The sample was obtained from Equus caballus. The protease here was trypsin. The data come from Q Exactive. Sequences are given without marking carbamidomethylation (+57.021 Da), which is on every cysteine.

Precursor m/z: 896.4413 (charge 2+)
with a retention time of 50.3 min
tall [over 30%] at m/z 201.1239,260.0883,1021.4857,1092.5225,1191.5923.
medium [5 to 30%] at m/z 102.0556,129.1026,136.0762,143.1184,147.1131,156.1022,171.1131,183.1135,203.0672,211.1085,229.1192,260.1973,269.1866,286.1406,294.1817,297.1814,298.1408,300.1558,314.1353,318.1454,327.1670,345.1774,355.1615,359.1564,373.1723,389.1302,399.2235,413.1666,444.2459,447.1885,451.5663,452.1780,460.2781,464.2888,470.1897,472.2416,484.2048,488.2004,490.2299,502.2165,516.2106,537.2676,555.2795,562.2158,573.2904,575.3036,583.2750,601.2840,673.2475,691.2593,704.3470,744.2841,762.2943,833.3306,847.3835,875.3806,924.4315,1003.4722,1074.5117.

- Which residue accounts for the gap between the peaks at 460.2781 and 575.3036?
  The spacing comes out at 115.0255. That corresponds to aspartate (D), residue mass 115.0269.

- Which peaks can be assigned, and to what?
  {"y1": 147.1131, "y2": 260.1973, "y4": 460.2781, "y5": 575.3036, "y6": 704.3470, "y8": 924.4315, "y9": 1021.4857, "y10": 1092.5225, "y11": 1191.5923, "b2": 229.1192, "b5": 488.2004, "b6": 601.2840, "y1-H2O": 129.1026, "y9-H2O": 1003.4722, "y10-H2O": 1074.5117, "b2-H2O": 211.1085, "b3-H2O": 298.1408, "b4-H2O": 413.1666, "b5-H2O": 470.1897, "b6-H2O": 583.2750, "a1": 102.0556, "a2": 201.1239, "a6": 573.2904, "int GI-CO": 143.1184, "int GI": 171.1131, "int SD": 203.0672, "int SDG": 260.0883, "int DGI": 286.1406, "int PGY": 318.1454, "int VSDG": 359.1564, "int SDGI": 373.1723, "int PGYE": 447.1885, "int PGYED": 562.2158, "int PGYEDE": 691.2593, "immonium Y": 136.0762}

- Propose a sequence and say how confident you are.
  1) EVSDGIVAPGYEDEALK (prob. 0.99)

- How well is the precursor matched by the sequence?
  The error is +5.9 ppm relative to the theoretical m/z of 896.4360.

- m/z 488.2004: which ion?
  At m/z 488.2004: b5, corresponding to the first 5 residues (EVSDG), charge 1+.